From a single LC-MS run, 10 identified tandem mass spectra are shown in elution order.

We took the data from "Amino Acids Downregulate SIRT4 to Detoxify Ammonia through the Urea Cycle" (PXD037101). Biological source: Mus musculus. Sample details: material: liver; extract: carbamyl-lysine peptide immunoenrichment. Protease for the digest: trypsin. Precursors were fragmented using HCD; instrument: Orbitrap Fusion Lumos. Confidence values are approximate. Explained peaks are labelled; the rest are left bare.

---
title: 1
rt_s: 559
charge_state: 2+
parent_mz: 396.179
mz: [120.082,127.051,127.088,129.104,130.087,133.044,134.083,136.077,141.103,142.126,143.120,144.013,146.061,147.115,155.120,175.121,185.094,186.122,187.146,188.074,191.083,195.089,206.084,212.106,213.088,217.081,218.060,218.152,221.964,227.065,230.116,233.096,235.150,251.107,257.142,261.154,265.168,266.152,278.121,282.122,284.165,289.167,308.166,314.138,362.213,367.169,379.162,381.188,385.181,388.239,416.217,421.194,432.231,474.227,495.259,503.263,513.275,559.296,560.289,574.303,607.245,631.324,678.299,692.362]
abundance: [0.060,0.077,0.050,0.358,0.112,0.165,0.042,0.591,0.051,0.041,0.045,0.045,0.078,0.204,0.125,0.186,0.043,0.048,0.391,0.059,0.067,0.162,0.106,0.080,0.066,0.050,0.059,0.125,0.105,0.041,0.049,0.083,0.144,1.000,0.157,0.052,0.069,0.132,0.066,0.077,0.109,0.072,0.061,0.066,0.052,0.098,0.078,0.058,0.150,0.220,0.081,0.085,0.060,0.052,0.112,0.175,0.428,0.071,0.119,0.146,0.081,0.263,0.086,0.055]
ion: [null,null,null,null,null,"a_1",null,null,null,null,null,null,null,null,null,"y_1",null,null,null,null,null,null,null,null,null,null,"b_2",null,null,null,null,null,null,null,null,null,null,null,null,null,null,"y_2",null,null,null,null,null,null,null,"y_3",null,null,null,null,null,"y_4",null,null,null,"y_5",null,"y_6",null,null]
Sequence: C[+57.0215]GADVNR (90%)
PTMs: carbamidomethylation on C1; Calculated mass: 790.3392 Da; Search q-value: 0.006; Protein match: NF-kappa-B inhibitor alpha (Nfkbia, Q9Z1E3); Species: Mus musculus; Measured neutral mass: 790.343 Da

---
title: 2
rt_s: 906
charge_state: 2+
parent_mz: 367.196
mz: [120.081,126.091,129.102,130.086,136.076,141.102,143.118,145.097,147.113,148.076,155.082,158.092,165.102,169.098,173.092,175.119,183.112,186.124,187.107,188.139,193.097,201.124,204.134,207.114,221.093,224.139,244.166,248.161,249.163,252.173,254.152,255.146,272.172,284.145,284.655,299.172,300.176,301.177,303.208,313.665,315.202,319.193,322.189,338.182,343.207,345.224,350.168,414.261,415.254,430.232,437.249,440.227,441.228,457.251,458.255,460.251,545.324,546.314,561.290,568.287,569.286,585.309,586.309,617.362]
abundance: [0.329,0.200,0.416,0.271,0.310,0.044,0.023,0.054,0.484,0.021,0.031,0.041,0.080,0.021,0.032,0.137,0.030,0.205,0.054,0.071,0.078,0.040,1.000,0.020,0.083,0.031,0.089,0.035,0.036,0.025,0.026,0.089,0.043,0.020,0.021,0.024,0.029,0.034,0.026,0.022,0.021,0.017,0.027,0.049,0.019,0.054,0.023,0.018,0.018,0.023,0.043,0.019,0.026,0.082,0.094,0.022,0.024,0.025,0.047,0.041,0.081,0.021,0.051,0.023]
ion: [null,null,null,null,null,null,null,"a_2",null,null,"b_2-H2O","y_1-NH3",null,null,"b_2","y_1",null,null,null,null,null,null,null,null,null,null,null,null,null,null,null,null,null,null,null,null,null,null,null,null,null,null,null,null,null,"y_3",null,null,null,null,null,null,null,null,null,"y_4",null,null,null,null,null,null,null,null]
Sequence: ATTDLGR (90%)
PTMs: none; Calculated mass: 732.3766 Da; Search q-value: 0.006; Protein match: Serine/threonine-protein kinase N1 (Pkn1, P70268); Species: Mus musculus; Measured neutral mass: 732.377 Da

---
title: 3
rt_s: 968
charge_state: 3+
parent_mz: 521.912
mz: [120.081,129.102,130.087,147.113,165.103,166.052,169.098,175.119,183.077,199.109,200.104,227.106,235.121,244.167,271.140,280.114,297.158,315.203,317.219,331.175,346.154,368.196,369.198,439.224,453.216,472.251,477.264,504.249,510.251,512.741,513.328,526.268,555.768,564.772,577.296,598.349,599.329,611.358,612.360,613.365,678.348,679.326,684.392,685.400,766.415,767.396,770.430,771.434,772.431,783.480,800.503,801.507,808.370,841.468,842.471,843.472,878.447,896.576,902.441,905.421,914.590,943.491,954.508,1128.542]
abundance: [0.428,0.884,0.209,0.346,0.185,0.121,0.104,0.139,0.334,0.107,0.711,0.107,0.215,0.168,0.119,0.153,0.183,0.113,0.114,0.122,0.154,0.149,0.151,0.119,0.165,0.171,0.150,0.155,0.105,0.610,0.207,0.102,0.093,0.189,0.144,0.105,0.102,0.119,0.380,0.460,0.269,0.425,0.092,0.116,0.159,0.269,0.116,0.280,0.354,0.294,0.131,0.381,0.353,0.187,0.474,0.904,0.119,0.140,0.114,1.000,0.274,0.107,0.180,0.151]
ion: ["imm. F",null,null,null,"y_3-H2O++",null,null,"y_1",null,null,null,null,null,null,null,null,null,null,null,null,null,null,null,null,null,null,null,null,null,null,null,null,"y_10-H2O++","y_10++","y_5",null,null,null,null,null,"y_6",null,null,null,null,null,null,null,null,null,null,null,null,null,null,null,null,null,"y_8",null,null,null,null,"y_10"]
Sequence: KC[+57.0215]FPESHTTEATR (90%)
PTMs: carbamidomethylation on C2; Calculated mass: 1562.7147 Da; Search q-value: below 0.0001; Protein match: Bleomycin hydrolase (Blmh, Q8R016); Species: Mus musculus; Measured neutral mass: 1562.714 Da

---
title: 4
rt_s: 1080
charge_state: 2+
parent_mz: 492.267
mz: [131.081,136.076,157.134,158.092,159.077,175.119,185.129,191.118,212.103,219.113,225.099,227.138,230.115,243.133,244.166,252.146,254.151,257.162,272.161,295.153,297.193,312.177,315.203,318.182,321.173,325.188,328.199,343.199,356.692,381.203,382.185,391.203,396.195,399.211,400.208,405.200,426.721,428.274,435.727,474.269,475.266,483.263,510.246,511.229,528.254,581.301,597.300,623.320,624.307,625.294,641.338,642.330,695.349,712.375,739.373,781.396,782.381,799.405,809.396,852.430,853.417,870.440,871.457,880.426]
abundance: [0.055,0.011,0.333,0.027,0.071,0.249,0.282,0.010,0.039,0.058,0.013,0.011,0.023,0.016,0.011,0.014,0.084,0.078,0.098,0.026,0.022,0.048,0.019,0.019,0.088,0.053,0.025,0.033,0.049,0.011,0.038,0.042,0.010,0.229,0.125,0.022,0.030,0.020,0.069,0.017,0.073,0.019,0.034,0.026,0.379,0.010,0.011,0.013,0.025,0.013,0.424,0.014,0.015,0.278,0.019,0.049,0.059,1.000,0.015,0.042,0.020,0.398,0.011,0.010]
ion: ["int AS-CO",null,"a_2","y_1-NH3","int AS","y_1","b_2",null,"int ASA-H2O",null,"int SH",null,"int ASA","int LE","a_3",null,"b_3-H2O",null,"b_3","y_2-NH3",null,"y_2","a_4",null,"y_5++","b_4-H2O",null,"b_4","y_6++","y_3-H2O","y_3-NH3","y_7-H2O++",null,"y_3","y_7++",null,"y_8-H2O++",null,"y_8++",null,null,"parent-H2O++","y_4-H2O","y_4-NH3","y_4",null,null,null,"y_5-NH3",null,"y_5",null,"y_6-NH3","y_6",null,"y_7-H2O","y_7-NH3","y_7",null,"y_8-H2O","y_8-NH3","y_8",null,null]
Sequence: LASALESHR (99%)
PTMs: none; Calculated mass: 982.5196 Da; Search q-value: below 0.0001; Protein match: Peroxisomal membrane protein 11C (Pex11g, Q6P6M5); Species: Mus musculus; Measured neutral mass: 982.519 Da

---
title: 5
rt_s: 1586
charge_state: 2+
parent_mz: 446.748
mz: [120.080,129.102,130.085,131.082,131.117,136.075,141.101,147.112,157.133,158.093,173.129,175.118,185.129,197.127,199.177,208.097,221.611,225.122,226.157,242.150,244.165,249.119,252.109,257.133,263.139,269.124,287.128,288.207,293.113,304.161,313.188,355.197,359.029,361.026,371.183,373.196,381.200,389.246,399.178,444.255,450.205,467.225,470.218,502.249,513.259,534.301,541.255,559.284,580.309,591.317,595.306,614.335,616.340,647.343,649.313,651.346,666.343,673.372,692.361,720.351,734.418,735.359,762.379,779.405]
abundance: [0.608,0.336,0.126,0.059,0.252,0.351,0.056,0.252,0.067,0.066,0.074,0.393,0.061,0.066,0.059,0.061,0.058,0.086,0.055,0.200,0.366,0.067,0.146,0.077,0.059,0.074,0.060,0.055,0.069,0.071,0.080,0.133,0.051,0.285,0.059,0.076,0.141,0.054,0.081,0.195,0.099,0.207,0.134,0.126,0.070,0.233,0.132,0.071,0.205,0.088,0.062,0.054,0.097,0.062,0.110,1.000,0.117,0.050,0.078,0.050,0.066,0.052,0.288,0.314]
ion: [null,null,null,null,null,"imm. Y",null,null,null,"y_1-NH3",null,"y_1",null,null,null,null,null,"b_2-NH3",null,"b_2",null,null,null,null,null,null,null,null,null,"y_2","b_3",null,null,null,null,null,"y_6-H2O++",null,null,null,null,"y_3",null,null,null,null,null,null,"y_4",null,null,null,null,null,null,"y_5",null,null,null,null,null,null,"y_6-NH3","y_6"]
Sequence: LQALYER (99%)
PTMs: none; Calculated mass: 891.4814 Da; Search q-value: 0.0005; Protein match: L-2-hydroxyglutarate dehydrogenase, mitochondrial (L2hgdh, Q91YP0); Species: Mus musculus; Measured neutral mass: 891.481 Da

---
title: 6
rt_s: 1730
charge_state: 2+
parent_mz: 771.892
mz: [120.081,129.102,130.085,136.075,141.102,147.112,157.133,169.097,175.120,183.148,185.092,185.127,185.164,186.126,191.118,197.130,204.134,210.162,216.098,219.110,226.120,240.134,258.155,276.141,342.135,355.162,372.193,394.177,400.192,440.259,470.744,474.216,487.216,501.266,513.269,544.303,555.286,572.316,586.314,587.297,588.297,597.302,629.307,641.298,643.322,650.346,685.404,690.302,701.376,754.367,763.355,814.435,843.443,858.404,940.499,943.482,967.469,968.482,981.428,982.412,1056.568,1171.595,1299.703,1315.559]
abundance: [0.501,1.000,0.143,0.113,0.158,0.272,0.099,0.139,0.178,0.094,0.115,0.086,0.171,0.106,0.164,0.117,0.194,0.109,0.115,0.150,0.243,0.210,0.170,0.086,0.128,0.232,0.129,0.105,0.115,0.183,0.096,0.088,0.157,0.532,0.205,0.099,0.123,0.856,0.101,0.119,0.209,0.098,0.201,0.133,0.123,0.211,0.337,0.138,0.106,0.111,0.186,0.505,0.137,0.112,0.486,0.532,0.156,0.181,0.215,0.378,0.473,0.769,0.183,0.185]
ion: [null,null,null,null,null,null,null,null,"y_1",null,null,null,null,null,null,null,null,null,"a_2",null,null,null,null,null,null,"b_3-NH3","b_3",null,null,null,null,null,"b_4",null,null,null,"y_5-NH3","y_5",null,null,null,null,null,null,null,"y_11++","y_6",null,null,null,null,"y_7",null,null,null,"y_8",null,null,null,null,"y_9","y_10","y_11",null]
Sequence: NEKDLEEIPSNVR (99%)
PTMs: none; Calculated mass: 1541.7686 Da; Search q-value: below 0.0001; Protein match: Lon protease homolog 2, peroxisomal (Lonp2, Q9DBN5); Species: Mus musculus; Measured neutral mass: 1541.769 Da

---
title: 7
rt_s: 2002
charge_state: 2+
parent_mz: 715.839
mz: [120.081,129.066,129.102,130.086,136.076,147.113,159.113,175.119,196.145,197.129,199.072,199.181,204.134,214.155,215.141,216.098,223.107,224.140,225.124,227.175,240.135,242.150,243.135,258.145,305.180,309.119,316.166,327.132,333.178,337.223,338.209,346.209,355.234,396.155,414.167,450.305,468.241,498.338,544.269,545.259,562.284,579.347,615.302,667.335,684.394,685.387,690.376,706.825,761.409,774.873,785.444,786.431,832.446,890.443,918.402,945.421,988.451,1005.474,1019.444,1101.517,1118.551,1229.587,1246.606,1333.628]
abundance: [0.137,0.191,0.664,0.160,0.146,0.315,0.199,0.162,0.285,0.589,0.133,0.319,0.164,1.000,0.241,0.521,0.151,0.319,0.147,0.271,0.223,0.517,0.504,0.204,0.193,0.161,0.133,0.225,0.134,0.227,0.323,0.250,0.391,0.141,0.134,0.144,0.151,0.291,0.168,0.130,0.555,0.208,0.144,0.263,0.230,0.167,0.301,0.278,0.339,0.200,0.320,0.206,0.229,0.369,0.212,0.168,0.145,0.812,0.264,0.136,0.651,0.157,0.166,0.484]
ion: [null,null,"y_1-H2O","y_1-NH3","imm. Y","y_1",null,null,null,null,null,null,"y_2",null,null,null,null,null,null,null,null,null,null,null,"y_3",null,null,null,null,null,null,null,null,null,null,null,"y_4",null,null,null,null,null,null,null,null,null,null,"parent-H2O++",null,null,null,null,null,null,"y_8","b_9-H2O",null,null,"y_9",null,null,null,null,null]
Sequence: QPSVTSMTMYTGK (85%); alternatively QSPVTSMTMYTGK (5%)
These differ by one swap of neighbours.
PTMs: none; Calculated mass: 1429.6581 Da; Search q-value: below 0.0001; Protein match: von Willebrand factor A domain-containing protein 8 (Vwa8, Q8CC88); Species: Mus musculus; Measured neutral mass: 1429.663 Da

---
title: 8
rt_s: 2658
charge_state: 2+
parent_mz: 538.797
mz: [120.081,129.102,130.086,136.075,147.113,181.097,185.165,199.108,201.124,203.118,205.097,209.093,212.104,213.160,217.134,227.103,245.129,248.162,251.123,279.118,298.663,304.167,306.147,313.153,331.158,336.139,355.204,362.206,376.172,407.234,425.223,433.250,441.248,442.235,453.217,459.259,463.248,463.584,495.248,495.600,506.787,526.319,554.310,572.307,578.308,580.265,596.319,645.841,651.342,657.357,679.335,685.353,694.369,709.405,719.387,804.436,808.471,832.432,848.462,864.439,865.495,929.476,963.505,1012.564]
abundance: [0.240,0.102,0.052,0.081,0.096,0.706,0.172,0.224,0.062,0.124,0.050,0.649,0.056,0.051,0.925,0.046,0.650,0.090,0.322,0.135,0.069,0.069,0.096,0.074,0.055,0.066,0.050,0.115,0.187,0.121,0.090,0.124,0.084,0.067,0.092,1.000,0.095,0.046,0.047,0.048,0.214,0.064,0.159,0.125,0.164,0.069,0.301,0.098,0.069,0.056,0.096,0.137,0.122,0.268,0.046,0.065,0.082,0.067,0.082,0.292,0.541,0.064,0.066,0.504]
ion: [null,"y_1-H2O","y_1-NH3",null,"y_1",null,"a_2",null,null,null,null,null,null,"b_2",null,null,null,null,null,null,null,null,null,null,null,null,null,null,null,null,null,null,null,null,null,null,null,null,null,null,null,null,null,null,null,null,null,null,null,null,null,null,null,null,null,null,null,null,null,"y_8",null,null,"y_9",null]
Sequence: LVGMLMDGLK (90%)
PTMs: none; Calculated mass: 1075.5770 Da; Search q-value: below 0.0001; Protein match: Ectonucleotide pyrophosphatase/phosphodiesterase family member 1 (Enpp1, P06802); Species: Mus musculus; Measured neutral mass: 1075.579 Da
Likely interfering peptide: EPPFMFGVLHPNTK (3+), giving b_2 (227.103) | y_2 (248.162) | y_3 (362.206) | y_4 (459.259) | y_5 (596.319) | y_7 (808.471) | y_8 (865.495) | y_9 (1012.564)

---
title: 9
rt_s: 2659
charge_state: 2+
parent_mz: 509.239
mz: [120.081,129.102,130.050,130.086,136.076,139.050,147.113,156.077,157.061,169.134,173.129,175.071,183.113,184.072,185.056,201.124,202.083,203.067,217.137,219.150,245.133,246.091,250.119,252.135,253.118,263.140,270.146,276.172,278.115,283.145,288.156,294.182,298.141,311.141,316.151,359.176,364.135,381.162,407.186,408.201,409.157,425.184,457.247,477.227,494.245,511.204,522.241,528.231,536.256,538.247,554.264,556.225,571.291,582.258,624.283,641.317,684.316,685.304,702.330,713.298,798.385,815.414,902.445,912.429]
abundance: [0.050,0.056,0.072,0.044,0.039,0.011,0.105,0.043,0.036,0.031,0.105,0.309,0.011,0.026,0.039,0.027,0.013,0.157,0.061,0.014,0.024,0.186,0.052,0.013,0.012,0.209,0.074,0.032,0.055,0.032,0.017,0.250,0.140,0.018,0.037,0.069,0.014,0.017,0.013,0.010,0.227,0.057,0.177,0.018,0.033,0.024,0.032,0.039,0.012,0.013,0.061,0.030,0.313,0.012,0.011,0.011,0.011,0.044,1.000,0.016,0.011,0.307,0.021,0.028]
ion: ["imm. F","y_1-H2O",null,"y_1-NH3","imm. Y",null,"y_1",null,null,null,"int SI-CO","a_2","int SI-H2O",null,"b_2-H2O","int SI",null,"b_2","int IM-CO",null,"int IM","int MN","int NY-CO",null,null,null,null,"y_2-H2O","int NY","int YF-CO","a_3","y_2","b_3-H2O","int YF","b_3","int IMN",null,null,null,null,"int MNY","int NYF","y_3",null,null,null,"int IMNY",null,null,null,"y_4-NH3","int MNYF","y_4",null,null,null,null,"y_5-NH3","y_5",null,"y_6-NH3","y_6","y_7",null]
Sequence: DSIMNYFK (99%)
PTMs: none; Calculated mass: 1016.4637 Da; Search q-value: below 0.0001; Protein match: Peroxisomal carnitine O-octanoyltransferase (Crot, Q9DC50); Species: Mus musculus; Measured neutral mass: 1016.463 Da

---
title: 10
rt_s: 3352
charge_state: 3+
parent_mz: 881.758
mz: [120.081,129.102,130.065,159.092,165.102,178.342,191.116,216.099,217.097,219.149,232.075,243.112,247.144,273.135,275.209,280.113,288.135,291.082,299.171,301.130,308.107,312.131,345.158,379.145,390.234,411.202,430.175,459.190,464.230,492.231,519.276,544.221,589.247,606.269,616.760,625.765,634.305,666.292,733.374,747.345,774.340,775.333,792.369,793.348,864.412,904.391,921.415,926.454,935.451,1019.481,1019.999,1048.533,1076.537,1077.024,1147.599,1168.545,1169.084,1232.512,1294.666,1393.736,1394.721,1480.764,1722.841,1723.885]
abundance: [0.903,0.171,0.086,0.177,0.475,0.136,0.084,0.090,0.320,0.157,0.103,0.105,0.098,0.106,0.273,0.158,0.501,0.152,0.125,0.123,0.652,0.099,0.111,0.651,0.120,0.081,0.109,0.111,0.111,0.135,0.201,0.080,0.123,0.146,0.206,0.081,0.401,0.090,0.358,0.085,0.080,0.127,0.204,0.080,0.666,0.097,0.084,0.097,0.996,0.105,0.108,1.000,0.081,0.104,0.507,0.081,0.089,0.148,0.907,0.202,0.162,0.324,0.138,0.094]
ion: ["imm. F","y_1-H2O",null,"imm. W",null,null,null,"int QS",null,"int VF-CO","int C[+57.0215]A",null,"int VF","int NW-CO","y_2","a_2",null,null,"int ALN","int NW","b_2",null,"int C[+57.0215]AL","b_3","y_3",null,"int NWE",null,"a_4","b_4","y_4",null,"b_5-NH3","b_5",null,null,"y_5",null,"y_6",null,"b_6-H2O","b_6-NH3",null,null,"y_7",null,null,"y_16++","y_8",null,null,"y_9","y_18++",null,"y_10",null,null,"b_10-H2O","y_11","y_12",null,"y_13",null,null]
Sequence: FC[+57.0215]ALNWENQSVFVLAMVDEDKK (99%)
PTMs: carbamidomethylation on C2; Calculated mass: 2642.2509 Da; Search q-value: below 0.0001; Protein match: Regucalcin (Rgn, Q64374); Species: Mus musculus; Measured neutral mass: 2642.252 Da